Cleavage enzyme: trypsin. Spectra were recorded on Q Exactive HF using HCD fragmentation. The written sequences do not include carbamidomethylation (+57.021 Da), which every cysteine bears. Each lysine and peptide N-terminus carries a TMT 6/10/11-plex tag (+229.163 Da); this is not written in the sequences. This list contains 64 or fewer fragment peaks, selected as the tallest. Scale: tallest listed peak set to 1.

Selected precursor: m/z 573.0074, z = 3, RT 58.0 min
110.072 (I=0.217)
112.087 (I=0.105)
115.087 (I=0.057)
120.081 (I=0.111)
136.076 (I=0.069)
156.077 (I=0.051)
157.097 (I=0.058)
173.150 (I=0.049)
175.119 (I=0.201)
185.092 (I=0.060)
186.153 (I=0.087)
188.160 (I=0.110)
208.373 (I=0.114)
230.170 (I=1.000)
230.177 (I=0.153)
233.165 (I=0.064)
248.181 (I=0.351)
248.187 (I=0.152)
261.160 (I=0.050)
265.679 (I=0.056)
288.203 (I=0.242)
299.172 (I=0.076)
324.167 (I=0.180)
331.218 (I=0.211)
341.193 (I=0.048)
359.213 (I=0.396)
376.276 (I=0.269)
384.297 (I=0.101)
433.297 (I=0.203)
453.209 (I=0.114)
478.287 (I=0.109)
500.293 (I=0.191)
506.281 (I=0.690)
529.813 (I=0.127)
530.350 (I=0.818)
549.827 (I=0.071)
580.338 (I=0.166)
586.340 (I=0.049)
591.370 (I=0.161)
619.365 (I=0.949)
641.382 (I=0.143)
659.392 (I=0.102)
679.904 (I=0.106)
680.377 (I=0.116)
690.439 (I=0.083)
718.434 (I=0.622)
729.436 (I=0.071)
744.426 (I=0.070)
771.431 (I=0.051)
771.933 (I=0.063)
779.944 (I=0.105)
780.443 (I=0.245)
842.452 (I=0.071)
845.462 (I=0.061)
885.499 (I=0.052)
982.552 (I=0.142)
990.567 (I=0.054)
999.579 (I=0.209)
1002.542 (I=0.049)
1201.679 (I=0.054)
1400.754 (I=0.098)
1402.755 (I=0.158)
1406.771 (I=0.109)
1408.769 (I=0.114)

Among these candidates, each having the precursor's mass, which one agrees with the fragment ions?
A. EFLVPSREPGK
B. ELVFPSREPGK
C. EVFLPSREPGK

The answer is EFLVPSREPGK, option A.

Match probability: 99%
Matched peaks: 376.276 y1, 433.297 y2, 530.350 y3, 265.679 y3(2+), 659.392 y4, 999.579 y7, 500.293 y7(2+), 549.827 y8(2+), 679.904 y10(2+), 359.213 b1, 506.281 b2, 619.365 b3, 718.434 b4, 529.813 b7(2+), 641.382 y4-H2O, 885.499 y6-NH3, 982.552 y7-NH3, 331.218 a1, 478.287 a2, 591.370 a3, 690.439 a4, 157.097 int(PS-CO), 185.092 int(PS), 233.165 int(FL-CO), 261.160 int(FL), 341.193 int(PSR), 112.087 imm(R-NH3), 120.081 imm(F), 230.170 whole tag